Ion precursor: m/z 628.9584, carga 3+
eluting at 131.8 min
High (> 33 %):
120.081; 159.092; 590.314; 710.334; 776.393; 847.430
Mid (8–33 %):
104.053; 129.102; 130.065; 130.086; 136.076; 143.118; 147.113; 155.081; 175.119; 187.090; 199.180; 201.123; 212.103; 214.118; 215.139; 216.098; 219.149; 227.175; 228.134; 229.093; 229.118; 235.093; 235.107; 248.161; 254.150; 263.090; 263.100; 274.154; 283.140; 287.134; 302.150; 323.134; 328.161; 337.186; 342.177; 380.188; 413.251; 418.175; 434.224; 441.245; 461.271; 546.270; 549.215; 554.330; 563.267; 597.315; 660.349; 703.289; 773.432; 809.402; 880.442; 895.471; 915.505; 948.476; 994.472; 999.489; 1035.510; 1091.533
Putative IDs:
  M[Oxidation]MAQAPGFSTAWENSLK (0.55)
  MM[Oxidation]AQAPGFSTAWENSLK (0.45)
Positional isomers that this scan does not fully resolve.
Observed mass: 1883.853 Da
Fragment annotation (best match):
  120.081 immonium F
  776.393 y6+
  159.092 immonium W
  847.430 y7+
  590.314 y5+
  549.215 b5+
  129.102 y1-H2O+
  147.113 y1+
  461.271 y4+
  948.476 y8+
  104.053 immonium M
  703.289 b7+
  130.086 y1-NH3+
  1035.510 y9+
  302.150 internal-PGF
  380.188 y6-NH3++

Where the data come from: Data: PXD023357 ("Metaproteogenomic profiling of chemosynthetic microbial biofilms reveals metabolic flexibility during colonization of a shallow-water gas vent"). Experimental condition: organism: microbial mat metagenome (Epsilon- and Gammaproteobacteria); material: filamentous microbial biofilm; setting: shallow-water marine gas vent, about 3 m depth; extract: total protein, Laemmli buffer and urea, in-gel trypsin digest; method: label-free nanoLC-MS/MS, C18, Q Exactive HF, data-dependent acquisition. Digestion was done with trypsin.